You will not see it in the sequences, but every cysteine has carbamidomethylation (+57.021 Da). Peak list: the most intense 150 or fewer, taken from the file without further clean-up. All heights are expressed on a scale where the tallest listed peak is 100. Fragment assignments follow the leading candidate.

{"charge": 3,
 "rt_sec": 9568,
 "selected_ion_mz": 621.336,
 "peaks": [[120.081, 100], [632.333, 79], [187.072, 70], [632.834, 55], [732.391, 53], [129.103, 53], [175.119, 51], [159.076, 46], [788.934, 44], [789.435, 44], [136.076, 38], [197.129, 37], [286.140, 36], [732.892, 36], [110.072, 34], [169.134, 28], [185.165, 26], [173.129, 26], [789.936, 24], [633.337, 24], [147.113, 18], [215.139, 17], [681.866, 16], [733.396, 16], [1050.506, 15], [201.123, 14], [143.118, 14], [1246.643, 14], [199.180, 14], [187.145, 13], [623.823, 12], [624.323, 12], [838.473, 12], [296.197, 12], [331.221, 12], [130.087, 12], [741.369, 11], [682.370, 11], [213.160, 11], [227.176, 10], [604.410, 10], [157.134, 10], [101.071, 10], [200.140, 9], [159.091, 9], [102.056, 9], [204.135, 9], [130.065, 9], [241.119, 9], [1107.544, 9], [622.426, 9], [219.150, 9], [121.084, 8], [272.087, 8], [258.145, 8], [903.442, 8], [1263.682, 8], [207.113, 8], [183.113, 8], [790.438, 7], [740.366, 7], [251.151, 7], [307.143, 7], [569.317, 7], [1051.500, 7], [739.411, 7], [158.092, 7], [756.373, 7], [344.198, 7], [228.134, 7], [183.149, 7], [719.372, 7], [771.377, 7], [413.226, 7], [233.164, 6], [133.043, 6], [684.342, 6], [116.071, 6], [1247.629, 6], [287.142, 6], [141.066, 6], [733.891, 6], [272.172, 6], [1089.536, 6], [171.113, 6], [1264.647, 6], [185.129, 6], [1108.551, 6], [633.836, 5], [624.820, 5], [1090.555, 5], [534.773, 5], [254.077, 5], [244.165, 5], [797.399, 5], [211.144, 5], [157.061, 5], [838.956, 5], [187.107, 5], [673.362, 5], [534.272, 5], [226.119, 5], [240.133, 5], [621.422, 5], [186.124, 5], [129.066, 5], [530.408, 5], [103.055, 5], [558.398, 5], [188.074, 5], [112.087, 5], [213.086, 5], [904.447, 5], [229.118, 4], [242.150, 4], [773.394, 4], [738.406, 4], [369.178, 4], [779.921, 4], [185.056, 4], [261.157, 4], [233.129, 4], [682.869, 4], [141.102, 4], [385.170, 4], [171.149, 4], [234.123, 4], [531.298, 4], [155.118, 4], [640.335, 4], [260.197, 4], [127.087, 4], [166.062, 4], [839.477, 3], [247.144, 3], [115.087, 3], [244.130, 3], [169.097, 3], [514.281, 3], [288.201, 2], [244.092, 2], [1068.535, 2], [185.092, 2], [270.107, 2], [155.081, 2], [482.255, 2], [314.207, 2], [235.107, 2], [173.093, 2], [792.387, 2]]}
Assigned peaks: y1 175.119 | y2 331.221 | y4 531.298 | y8(2+) 534.272 | y10(2+) 632.333 | y11(2+) 681.866 | y12(2+) 732.391 | y13(2+) 788.934 | y14(2+) 838.473 | b2 187.072 | b3 286.140 | y1-NH3 158.092 | y6-NH3 756.373 | y7-NH3 903.442 | y8-NH3 1050.506 | y10-NH3 1246.643 | y10-NH3(2+) 623.823 | y13-H2O(2+) 779.921 | a2 159.076 | a3 258.145 | internal-AV-CO 143.118 | internal-VP-CO 169.134 | internal-AV 171.113 | internal-TV-CO 173.129 | internal-TV-H2O 183.113 | internal-VI-CO 185.165 | internal-IT-CO 187.145 | internal-VP 197.129 | internal-TV 201.123 | internal-VI 213.160 | internal-IT 215.139 | internal-VF-CO 219.150 | internal-VF 247.144 | internal-VPV 296.197 | internal-VIT 314.207 | internal-PVF 344.198 | immonium Q 101.071 | immonium E 102.056 | immonium R-NH3 112.087 | immonium F 120.081 | immonium F isotope 121.084 | b2 isotope 188.074 | b3 isotope 287.142 | y8(2+) isotope 534.773 | y10-NH3(2+) isotope 624.323 | y10-NH3(2+) 2nd isotope 624.820 | y10(2+) isotope 632.834 | y10(2+) 2nd isotope 633.337 | y10(2+) 3rd isotope 633.836 | y11(2+) isotope 682.370 | y11(2+) 2nd isotope 682.869 | y12(2+) isotope 732.892 | y12(2+) 2nd isotope 733.396 | y12(2+) 3rd isotope 733.891 | y13(2+) isotope 789.435 | y13(2+) 2nd isotope 789.936 | y13(2+) 3rd isotope 790.438 | y7-NH3 isotope 904.447
Match: DAVITVPVFFNQAERR
Estimated confidence: confident
PTMs: none; Explained intensity: 64%; From protein: Hypoxia up-regulated protein 1 (HYOU1, Q9Y4L1); Residues: 171-186; Taxon: Homo sapiens; Residues whose order the peaks leave open: D1-A2, P7-V8, F9-Q12, A13-E14

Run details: The specimen is from Homo sapiens. The study maps proteome changes in primary human peripheral blood mononuclear cells after inflammatory stimulation and after additional treatment with the anti-inflammatory drug dexamethasone. This dataset holds only the cytoplasmic protein fractions of stimulated, dexamethasone-treated cells from three donors, each measured in several runs. The sample: material: peripheral blood mononuclear cells; treatment: inflammatory stimulation plus dexamethasone; extract: cytoplasmic proteins. The protease here was trypsin. Fragmentation technique: HCD.